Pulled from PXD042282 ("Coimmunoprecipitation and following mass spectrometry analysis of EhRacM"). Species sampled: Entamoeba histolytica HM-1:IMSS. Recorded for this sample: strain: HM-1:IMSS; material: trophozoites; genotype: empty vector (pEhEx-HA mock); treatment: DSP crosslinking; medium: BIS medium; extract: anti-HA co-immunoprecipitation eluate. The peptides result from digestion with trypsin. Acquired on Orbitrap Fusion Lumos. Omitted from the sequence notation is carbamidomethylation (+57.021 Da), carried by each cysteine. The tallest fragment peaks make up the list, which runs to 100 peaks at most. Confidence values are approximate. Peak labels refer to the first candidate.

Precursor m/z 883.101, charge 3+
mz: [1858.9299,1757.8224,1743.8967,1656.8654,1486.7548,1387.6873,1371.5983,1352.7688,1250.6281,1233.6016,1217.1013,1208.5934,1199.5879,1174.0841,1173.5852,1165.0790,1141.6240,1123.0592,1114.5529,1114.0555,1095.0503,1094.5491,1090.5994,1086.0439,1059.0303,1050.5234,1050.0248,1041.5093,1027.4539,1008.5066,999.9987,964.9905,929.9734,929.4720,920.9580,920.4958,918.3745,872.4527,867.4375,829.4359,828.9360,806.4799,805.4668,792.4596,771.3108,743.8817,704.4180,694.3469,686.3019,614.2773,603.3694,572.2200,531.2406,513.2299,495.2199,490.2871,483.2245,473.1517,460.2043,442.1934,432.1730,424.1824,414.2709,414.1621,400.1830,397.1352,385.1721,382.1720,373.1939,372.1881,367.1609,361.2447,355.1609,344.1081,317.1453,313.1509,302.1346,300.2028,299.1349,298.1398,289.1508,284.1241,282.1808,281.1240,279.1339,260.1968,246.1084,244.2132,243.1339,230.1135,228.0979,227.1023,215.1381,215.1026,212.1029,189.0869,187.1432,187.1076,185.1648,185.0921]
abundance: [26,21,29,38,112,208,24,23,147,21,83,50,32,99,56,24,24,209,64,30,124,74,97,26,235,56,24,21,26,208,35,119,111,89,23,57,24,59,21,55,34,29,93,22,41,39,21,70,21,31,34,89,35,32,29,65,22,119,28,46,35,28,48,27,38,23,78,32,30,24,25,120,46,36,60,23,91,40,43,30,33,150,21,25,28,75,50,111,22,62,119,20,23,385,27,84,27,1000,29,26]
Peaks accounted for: 260.1968 y2 | 361.2447 y3 | 490.2871 y4 | 603.3694 y5 | 704.4180 y6 | 805.4668 y7 | 920.4958 y8 | 1090.5994 y10 | 1250.6281 y11 | 1387.6873 y12 | 694.3469 y12(2+) | 1486.7548 y13 | 743.8817 y13(2+) | 1656.8654 y15 | 828.9360 y15(2+) | 1743.8967 y16 | 872.4527 y16(2+) | 929.4720 y17(2+) | 964.9905 y18(2+) | 1008.5066 y19(2+) | 1059.0303 y20(2+) | 1094.5491 y21(2+) | 1123.0592 y22(2+) | 1173.5852 y23(2+) | 1217.1013 y24(2+) | 215.1026 b2 | 302.1346 b3 | 460.2043 b5 | 531.2406 b6 | 1233.6016 y11-NH3 | 920.9580 y17-NH3(2+) | 999.9987 y19-NH3(2+) | 1050.0248 y20-H2O(2+) | 1050.5234 y20-NH3(2+) | 1086.0439 y21-NH3(2+) | 1114.0555 y22-H2O(2+) | 1114.5529 y22-NH3(2+) | 1165.0790 y23-NH3(2+) | 1208.5934 y24-NH3(2+) | 284.1241 b3-H2O | 385.1721 b4-H2O | 442.1934 b5-H2O | 513.2299 b6-H2O | 614.2773 b7-H2O | 187.1076 a2 | 187.1432 int TL-CO | 189.0869 int ST | 212.1029 int TGA-H2O | 215.1381 int TL | 228.0979 int STG-H2O | 230.1135 int TGA | 243.1339 int LE | 246.1084 int STG | 317.1453 int STGA | 372.1881 int NSGI | 829.4359 y15(2+) M+1 | 929.9734 y17(2+) M+1 | 1095.0503 y21(2+) M+1 | 1174.0841 y23(2+) M+1
Peptide call: DVSTGATSANSGIVHCGIDTTLETLK (99%)
Chemical formula: C109H183N31O43S
Bonds covered: 21 of 25
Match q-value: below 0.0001